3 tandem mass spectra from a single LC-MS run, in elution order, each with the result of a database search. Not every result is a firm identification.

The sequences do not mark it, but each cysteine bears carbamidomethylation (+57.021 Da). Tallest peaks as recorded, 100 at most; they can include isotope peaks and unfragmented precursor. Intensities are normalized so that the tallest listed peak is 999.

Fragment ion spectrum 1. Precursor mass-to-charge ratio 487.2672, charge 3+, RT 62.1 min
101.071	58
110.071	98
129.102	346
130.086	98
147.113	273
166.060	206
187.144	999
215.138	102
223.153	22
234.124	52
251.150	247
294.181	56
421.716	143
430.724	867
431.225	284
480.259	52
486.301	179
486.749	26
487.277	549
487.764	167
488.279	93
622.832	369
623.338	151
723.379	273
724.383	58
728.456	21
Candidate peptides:
- KSERVEM[+15.9949]VVAPAK (confidence 55%)
Peak labels: 129.102 y1-18 | 130.086 y1-17 | 147.113 y1 | 430.724 y8^2 | 431.225 y8^2 13C | 480.259 y9^2 | 622.832 y11^2 | 623.338 y11^2 13C

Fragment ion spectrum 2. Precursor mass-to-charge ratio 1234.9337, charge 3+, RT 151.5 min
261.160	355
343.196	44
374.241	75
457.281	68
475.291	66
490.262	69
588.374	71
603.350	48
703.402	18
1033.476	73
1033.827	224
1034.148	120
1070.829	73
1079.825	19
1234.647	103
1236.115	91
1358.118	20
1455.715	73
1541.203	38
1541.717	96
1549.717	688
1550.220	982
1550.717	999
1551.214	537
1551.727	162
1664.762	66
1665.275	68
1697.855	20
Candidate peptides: no reliable match

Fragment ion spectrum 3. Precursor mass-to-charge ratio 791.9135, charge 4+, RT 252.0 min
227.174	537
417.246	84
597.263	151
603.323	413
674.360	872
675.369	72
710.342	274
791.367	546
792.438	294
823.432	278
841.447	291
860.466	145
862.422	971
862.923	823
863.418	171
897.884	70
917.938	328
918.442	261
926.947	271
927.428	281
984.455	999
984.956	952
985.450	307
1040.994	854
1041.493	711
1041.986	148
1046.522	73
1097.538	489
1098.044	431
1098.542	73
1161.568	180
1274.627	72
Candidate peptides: not identified

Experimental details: The sample comes from Pseudomonas putida KT2440. Recorded for this sample: strain: PaW85 (KT2440 isogenic); material: whole cells; genotype: wild type; medium: M9 glucose + casamino acids; time: mid-log phase. Peptides were produced with trypsin as the protease. Run on LTQ Orbitrap XL.